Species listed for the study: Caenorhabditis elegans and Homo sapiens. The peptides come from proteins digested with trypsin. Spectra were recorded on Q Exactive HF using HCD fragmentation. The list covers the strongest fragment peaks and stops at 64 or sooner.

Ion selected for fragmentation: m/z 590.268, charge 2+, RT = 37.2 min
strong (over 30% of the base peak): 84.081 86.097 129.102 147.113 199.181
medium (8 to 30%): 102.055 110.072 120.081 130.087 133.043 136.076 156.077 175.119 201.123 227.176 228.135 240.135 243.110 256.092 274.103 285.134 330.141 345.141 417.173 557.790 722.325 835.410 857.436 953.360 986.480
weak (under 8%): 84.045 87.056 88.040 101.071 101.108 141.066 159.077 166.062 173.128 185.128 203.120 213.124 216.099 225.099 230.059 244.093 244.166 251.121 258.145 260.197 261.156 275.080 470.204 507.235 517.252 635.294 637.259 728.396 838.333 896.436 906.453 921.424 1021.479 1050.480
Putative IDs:
#1 LIDSNGYSSSH	99%
Mods: none; Molecular formula: C49H74N14O20; Monoisotopic mass: 1178.5204 Da; Observed mass: 1178.521 Da
Assignments:
- 86.097: imm L/I
- 87.056: imm N
- 88.040: imm D
- 110.072: imm H
- 136.076: imm Y
- 156.077: y1
- 199.181: a2
- 225.099: y2-H2O
- 227.176: b2
- 243.110: y2
- 330.141: y3
- 417.173: y4
- 637.259: y6
- 838.333: y8
- 953.360: y9